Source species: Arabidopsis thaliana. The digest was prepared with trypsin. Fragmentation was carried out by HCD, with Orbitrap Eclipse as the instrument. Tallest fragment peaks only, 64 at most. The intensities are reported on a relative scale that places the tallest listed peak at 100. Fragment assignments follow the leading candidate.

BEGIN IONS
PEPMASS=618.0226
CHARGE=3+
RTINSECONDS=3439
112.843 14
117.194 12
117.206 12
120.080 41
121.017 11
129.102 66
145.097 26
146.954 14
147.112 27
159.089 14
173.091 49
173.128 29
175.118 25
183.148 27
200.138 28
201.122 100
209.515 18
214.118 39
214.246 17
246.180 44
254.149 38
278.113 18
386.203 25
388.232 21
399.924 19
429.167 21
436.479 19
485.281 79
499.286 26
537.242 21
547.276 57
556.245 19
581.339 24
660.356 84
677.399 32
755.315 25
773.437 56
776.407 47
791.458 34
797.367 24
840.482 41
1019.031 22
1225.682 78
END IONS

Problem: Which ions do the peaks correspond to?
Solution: y1 (147.112) | y2 (246.180) | y5 (547.276) | y6 (660.356) | y7 (773.437) | y11 (1225.682) | y12^2 (677.399) | y15^2 (840.482) | b2 (173.091) | b4 (386.203) | b5 (499.286) | y1-H2O (129.102) | b3-H2O (254.149) | a2 (145.097) | internal TV-CO (173.128) | internal TV (201.122) | internal VN (214.118)

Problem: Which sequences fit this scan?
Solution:
1. ATVNIKPNLQIIADDVK (0.99)